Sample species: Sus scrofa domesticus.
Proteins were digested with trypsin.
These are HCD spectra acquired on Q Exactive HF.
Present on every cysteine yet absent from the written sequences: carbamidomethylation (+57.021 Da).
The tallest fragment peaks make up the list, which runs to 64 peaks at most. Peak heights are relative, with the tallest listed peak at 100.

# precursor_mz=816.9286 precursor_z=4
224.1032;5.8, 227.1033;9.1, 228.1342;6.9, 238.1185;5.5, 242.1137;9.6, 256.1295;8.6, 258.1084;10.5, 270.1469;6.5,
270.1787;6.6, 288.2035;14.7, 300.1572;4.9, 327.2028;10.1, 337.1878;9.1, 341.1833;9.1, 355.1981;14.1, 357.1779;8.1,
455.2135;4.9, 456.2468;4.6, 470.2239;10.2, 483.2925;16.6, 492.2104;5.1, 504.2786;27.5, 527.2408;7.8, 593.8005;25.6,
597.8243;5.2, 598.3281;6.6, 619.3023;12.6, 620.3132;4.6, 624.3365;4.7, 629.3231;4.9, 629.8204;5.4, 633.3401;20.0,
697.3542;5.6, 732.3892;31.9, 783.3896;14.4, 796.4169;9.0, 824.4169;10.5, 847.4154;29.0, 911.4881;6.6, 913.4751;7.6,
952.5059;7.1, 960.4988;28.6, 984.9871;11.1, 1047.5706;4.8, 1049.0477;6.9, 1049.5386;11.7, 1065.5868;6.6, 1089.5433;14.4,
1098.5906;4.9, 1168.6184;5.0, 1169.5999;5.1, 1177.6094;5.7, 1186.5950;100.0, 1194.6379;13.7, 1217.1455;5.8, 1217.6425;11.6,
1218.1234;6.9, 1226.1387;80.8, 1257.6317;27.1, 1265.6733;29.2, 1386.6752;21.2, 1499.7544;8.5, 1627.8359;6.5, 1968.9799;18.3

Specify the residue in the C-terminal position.
R = arginine.

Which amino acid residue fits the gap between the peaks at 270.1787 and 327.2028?
Peak-to-peak difference 57.0241; matches glycine (G), residue mass 57.0215.

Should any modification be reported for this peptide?
No, none.

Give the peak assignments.
227.10  internal-PE
228.13  internal-GLG
238.12  internal-PGT-18
256.13  internal-PGT
258.11  internal-GEA
270.18  b3
288.20  y2
300.16  internal-LGE
327.20  b4
337.19  internal-KPE-18
341.18  internal-SVPG
355.20  internal-KPE
357.18  internal-GLGE
455.21  internal-PELD
456.25  b5
470.22  internal-KPED
483.29  internal-PGTVK
504.28  y4
593.80  y10(2+)
619.30  y5
620.31  y11-18(2+)
629.32  y11(2+)
629.82  y11(2+) iso1
697.35  b8-18
732.39  y6
796.42  b9-18
847.42  y7
911.49  b10
913.48  y25(3+)
960.50  y8
984.99  y17(2+)
1049.05  y18(2+)
1089.54  y9
1168.62  b13
1177.61  y21(2+)
1186.60  y10
1226.14  y22(2+)
1257.63  y11
1386.68  y12
1499.75  y13
1968.98  y17

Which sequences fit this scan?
{"VGLGEATSVPGTVKPEDKLEAPELDLDSELR": "very strong, 99%"}

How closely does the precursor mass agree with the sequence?
Compared with the calculated m/z (816.9266), the error amounts to +2.5 ppm.

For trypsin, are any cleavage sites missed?
1, namely after K18.

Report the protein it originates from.
Titin (A0A480SN35), residues 18776 to 18806; the same sequence is also encoded elsewhere (other genes: 19).

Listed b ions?
b3, b4, b5, b10 and b13.